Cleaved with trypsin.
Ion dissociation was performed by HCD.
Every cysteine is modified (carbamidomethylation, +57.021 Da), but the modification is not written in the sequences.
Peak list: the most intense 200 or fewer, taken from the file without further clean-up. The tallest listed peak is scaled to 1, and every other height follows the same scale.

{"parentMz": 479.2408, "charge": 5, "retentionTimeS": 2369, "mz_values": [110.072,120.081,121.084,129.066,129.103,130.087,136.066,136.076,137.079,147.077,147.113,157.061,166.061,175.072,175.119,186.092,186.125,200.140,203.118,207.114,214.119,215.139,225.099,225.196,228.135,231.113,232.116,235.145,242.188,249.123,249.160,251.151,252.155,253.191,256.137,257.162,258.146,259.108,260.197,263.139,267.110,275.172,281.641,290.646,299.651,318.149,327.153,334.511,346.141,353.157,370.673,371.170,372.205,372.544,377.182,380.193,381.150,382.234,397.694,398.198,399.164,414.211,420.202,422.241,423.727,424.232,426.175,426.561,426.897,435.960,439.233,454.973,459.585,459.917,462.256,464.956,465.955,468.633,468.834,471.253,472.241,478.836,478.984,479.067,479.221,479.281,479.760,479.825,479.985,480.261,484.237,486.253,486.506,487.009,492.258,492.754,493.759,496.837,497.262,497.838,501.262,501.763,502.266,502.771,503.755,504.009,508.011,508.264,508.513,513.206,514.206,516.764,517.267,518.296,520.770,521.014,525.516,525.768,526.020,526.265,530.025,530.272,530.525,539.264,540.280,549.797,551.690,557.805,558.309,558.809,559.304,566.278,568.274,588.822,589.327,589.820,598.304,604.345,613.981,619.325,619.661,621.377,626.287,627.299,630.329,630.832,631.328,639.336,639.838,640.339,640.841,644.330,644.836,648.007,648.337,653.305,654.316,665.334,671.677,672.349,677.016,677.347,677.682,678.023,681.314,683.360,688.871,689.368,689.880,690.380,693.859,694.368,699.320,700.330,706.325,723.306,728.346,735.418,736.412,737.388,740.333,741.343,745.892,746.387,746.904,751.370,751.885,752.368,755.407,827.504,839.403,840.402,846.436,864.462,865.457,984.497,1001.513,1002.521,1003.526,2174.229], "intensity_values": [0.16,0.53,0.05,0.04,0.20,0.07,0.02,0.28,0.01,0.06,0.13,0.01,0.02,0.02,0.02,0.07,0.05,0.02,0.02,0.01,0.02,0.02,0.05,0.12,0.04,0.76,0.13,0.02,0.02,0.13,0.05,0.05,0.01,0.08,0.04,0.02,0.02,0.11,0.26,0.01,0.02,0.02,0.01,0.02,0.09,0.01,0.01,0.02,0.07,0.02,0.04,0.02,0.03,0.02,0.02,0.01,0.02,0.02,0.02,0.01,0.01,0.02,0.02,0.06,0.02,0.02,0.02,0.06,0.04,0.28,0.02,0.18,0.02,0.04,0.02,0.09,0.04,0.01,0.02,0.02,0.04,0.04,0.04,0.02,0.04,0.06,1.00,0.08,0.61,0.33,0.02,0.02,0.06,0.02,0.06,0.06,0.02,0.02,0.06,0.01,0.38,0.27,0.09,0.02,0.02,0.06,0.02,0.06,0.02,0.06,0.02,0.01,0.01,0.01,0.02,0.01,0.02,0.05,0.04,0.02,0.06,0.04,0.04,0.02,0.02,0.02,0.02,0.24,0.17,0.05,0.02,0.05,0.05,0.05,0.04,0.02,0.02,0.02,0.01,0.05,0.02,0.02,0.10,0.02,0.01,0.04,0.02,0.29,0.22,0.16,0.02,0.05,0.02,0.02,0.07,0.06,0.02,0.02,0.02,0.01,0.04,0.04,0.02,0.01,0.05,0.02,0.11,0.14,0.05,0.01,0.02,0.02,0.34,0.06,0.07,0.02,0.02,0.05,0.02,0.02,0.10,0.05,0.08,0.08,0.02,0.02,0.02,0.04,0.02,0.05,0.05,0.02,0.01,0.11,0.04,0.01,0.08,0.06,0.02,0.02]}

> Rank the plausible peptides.
EFSSSHNINVYIHENAKFQK (99%)

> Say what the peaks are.
110.07 -> immonium H; 120.08 -> immonium F; 121.08 -> immonium F+i; 129.10 -> y1-H2O; 130.09 -> y1-NH3; 136.08 -> immonium Y; 137.08 -> immonium Y+i; 147.11 -> y1; 249.12 -> a2; 257.16 -> y2-H2O; 258.15 -> y2-NH3; 259.11 -> b2-H2O; 275.17 -> y2; 334.51 -> y8^3; 346.14 -> b3-H2O; 372.21 -> y9^3; 377.18 -> int NVY; 380.19 -> int IHE; 381.15 -> int HEN; 399.16 -> int SSSH; 422.24 -> y3; 423.73 -> y7-H2O^2; 426.18 -> int SSHN; 426.56 -> y10^3; 426.90 -> y10^3+i; 459.59 -> y11^3; 492.26 -> y8-H2O^2; 501.26 -> y8^2; 501.76 -> y8^2+i; 502.27 -> y8^2+2i; 502.77 -> y8^2+3i; 557.81 -> y9^2; 558.31 -> y9^2+i; 558.81 -> y9^2+2i; 604.35 -> y5-NH3; 621.38 -> y5; 630.33 -> y10-H2O^2; 639.34 -> y10^2; 639.84 -> y10^2+i; 640.34 -> y10^2+2i; 640.84 -> y10^2+3i; 648.01 -> y16^3; 677.02 -> y17^3; 677.35 -> y17^3+i; 677.68 -> y17^3+2i; 688.87 -> y11^2; 689.37 -> y11^2+i; 735.42 -> y6; 745.89 -> y12^2; 746.39 -> y12^2+i; 864.46 -> y7; 984.50 -> y8-NH3; 1001.51 -> y8; 1002.52 -> y8+i; 1003.53 -> y8+2i

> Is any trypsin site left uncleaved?
No cut occurred after K17, so the count is 1.

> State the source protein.
Insulin-like peptide INSL6 (INSL6, Q9Y581), residues 130 to 149.

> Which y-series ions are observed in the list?
y1, y2, y3, y5, y6, y7, y8, y9, y10, y11, y12, y16 and y17.